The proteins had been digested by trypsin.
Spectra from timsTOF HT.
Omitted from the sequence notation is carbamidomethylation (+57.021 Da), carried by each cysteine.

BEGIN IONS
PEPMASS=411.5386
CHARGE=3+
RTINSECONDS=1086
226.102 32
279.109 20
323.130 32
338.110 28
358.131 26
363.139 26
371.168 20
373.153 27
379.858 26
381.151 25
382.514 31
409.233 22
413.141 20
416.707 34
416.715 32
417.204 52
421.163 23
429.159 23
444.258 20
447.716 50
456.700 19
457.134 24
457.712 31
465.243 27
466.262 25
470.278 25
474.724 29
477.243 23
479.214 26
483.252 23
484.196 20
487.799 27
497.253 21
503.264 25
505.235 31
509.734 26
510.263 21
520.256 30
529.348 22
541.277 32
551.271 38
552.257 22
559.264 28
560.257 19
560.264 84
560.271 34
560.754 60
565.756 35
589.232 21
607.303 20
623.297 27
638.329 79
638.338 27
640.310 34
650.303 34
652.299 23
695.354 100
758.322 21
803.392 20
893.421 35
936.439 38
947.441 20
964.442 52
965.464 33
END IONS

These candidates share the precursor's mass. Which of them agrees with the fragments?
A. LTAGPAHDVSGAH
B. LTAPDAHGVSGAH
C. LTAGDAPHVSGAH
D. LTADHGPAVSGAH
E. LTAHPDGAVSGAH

Candidate D: LTADHGPAVSGAH.

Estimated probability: 99%
Peak annotations: 371.168 is y4, 541.277 is y6, 638.329 is y7, 695.354 is y8, 416.707 is y9^2, 947.441 is y10, 509.734 is y11^2, 560.264 is y12^2, 520.256 is b5-H2O, 381.151 is ADHG internal